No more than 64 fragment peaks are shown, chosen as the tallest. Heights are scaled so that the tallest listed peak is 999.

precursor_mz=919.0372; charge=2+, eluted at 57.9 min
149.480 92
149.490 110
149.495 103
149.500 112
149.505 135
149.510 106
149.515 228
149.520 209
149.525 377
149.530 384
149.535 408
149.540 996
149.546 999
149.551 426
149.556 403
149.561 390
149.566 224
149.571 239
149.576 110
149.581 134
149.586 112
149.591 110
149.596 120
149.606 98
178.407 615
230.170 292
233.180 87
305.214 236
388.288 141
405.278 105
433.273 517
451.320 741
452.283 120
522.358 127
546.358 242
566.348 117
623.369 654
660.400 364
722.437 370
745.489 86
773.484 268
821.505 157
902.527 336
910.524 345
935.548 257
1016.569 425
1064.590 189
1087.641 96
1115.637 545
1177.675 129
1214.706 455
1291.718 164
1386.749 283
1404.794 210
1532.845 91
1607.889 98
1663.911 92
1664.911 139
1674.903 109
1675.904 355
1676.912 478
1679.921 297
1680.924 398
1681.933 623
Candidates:
* [TMTpro]-QLNLENVVGDK[TMTpro] (firm, 99%)
PTMs: a TMTpro tag on the N-terminus and a TMTpro tag on K11
Monoisotopic mass: 1836.0602 Da
Explained intensity: 41%
Bonds covered: 10 of 10
Protein match: Origin recognition complex subunit 4 (ORC4, O43929)
Neutral mass: 1836.060 Da
Order not fixed by the main ion series: none
Matched peaks: 305.214 [whole tag] | 405.278 [a1] | 433.273 [b1] | 451.320 [y1] | 546.358 [b2] | 566.348 [y2] | 623.369 [y3] | 660.400 [b3] | 722.437 [y4] | 745.489 [a4] | 773.484 [b4] | 821.505 [y5] | 902.527 [b5] | 910.524 [parent-NH3++] | 935.548 [y6] | 1016.569 [b6] | 1064.590 [y7] | 1087.641 [a7] | 1115.637 [b7] | 1177.675 [y8] | 1214.706 [b8] | 1291.718 [y9] | 1386.749 [b10] | 1404.794 [y10]

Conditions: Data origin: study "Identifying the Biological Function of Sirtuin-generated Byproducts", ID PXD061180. The sample was obtained from Homo sapiens. Conditions of this sample: strain: HCT116; material: cell lysate; extract: soluble fraction after 48-58 °C heat gradient; multiplexed treatments: water control, O-acetyl-ADP-ribose, ADP-ribose, nicotinamide, NAD, AMP (1 mM each). Proteolytic enzyme: trypsin. Data were collected with HCD fragmentation on Orbitrap Fusion Lumos.